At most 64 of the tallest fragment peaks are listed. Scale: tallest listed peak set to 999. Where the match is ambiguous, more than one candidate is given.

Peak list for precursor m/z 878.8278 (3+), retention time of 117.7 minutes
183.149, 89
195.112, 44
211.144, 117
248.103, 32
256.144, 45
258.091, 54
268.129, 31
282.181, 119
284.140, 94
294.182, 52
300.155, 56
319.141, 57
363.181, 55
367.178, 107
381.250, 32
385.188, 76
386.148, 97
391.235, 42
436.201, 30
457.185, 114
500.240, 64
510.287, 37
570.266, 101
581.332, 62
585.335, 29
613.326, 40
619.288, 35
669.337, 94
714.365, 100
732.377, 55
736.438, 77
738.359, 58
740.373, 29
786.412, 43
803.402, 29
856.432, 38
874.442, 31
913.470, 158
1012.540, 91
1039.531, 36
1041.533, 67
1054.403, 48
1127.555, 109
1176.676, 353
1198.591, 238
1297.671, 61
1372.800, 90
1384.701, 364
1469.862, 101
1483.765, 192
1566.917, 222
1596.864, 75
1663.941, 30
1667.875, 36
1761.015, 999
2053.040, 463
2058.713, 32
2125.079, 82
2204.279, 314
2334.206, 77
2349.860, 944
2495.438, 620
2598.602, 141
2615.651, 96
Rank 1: AAPWTSFLPPPPPVPGAGLGPGKPGLR
Confidence: 90%
Mods: none | Molecular formula: C126H192N32O30 | Calculated monoisotopic mass: 2633.4482 Da | Error: +5.1 ppm | Cleavages seen: 7 of 26 | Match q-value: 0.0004 | Protein: Survival motor neuron protein (Smn1, O35876) | Organism: Rattus norvegicus | Measured neutral mass: 2633.462 Da | Order not fixed by the main ion series: A1-L8, P13-V14, P15-L19, G20-R27
Matched peaks:
183.149, 89 none
195.112, 44 none
211.144, 117 none
248.103, 32 none
256.144, 45 none
258.091, 54 none
268.129, 31 none
282.181, 119 none
284.140, 94 none
294.182, 52 int PPV
300.155, 56 none
319.141, 57 none
363.181, 55 none
367.178, 107 int PWT-H2O
381.250, 32 none
385.188, 76 int PWT
386.148, 97 none
391.235, 42 y8++
436.201, 30 none
457.185, 114 none
500.240, 64 none
510.287, 37 none
570.266, 101 none
581.332, 62 none
585.335, 29 int PPPPPV
613.326, 40 none
619.288, 35 int PWTSF
669.337, 94 none
714.365, 100 none
732.377, 55 none
736.438, 77 none
738.359, 58 none
740.373, 29 none
786.412, 43 none
803.402, 29 none
856.432, 38 b8-H2O+
874.442, 31 b8+
913.470, 158 none
1012.540, 91 none
1039.531, 36 none
1041.533, 67 none
1054.403, 48 none
1127.555, 109 none
1176.676, 353 y13+
1198.591, 238 none
1297.671, 61 none
1372.800, 90 y15+
1384.701, 364 none
1469.862, 101 y16+
1483.765, 192 none
1566.917, 222 y17+
1596.864, 75 none
1663.941, 30 y18+
1667.875, 36 none
1761.015, 999 y19+
2053.040, 463 none
2058.713, 32 none
2125.079, 82 none
2204.279, 314 none
2334.206, 77 none
2349.860, 944 none
2495.438, 620 none
2598.602, 141 none
2615.651, 96 none
Likely also present: VAEPLAPC(cam)QALVSVADVQATLHGMR/3 at m/z 878.45, with 300.155 = b3+, 363.181 = y3+, 500.240 = y4+, 510.287 = b5+, 714.365 = y6+, 1127.555 = y10+, 1198.591 = y11+, 1297.671 = y12+, 1384.701 = y13+, 1483.765 = y14+, 1667.875 = y16+, 2334.206 = y22+

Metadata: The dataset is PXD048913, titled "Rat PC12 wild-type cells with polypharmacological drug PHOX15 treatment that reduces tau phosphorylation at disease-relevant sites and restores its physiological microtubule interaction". Derived from Rattus norvegicus. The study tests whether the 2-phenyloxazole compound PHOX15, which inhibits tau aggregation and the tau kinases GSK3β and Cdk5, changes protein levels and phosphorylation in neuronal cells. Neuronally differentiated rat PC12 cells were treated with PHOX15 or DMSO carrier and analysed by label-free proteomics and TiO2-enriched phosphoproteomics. The digest was prepared with trypsin. Spectrometer: Q Exactive.